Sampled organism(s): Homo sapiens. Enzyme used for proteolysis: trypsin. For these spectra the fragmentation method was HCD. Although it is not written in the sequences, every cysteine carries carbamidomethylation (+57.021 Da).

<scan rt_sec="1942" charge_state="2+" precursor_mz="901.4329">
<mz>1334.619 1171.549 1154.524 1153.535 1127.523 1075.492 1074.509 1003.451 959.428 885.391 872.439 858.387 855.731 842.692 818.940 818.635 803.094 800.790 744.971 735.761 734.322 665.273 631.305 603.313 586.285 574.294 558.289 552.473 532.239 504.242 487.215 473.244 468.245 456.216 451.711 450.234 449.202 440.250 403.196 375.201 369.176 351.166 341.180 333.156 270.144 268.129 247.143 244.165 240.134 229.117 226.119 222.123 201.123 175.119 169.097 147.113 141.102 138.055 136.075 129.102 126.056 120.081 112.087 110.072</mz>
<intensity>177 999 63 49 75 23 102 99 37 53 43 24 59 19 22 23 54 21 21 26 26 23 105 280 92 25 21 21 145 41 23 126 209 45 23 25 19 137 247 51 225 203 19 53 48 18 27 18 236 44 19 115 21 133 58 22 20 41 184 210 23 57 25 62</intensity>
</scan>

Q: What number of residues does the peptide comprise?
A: Number of residues: 16.

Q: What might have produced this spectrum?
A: [Gln->pyro-Glu]-QKEVYPATPACTPSNR - 0.99

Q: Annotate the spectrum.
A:
y1: 175.119
y4: 473.244
y5: 574.294
y6: 734.322
y8^2: 451.711
y9: 1003.451
y10: 1074.509
y11: 1171.549
y11^2: 586.285
y12: 1334.619
b2: 240.134
b3: 369.176
b4: 468.245
b5: 631.305
y4-NH3: 456.216
y8-NH3: 885.391
y11-H2O: 1153.535
y11-NH3: 1154.524
b2-H2O: 222.123
b3-H2O: 351.166
b4-H2O: 450.234
a3: 341.180
a4: 440.250
a5: 603.313
PA-CO internal: 141.102
PA internal: 169.097
EV-CO internal: 201.123
EV internal: 229.117
PAT internal: 270.144
imm R-NH3: 112.087
imm Y: 136.075

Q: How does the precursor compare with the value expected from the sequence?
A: By calculation the m/z is 901.4305, which means an error of +2.6 ppm.